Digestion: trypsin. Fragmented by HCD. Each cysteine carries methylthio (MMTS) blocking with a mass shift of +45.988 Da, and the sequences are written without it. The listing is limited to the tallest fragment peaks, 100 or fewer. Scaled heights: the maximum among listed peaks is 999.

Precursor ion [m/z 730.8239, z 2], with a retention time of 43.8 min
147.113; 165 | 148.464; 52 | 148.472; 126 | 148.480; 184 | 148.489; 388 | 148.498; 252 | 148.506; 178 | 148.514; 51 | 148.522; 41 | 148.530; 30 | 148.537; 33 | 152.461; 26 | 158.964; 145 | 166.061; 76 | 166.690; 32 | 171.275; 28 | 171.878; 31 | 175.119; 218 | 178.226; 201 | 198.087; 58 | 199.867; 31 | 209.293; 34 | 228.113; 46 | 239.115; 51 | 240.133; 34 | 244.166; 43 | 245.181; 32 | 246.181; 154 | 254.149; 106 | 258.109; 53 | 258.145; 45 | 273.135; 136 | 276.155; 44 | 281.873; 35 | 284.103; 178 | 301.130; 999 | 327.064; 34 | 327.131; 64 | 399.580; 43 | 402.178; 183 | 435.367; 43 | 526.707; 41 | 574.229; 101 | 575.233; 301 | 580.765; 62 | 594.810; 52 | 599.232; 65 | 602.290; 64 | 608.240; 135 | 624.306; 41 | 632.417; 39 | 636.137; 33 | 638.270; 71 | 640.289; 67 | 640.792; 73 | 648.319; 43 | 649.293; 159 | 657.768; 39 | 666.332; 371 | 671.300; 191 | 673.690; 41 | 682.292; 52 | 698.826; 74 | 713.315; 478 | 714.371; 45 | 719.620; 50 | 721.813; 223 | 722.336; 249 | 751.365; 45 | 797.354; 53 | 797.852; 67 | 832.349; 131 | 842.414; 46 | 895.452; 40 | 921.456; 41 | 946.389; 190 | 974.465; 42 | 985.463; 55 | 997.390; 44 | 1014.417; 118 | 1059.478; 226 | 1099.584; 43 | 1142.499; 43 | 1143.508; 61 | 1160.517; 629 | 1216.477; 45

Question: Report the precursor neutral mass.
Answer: (m/z − 1.00728) × 2 = 1459.633 Da.

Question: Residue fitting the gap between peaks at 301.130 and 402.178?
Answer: A residue mass of 101.048, that of threonine (T), matches the observed gap of 101.048.

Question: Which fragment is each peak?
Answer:
- y(1) +K, 147.113
- y(2) +V, 246.181
- y(5) +NCE, 638.270
- y(7) +GH, 832.349
- y(8) +N, 946.389
- y(9) +I, 1059.478
- y(10) +T, 1160.517
- y(10)²⁺, 580.765
- y(11)²⁺ +H, 649.293
- b(2) +YH, 301.130
- b(3) +T, 402.178
- b(10)²⁺, 608.240
- b(11)²⁺ +V, 657.768
- y(10)-H2O, 1142.499
- y(10)-NH3, 1143.508
- y(11)-H2O²⁺, 640.289
- b(10)-H2O²⁺, 599.232
- a(2), 273.135
- precursor-H2O²⁺, 721.813
- y(11)-H2O²⁺ isotope, 640.792

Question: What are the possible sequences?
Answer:
* YHTINGHNCEVK, high

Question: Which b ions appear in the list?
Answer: b2, b3, b10 and b11.

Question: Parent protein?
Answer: Heterogeneous nuclear ribonucleoprotein A3 (Hnrnpa3, Q8BG05), residues 188 to 199; it is shared, with other genes numbering 1.

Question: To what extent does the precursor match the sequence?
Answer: The mass error is -0.3 ppm, as the calculated m/z is 730.8241.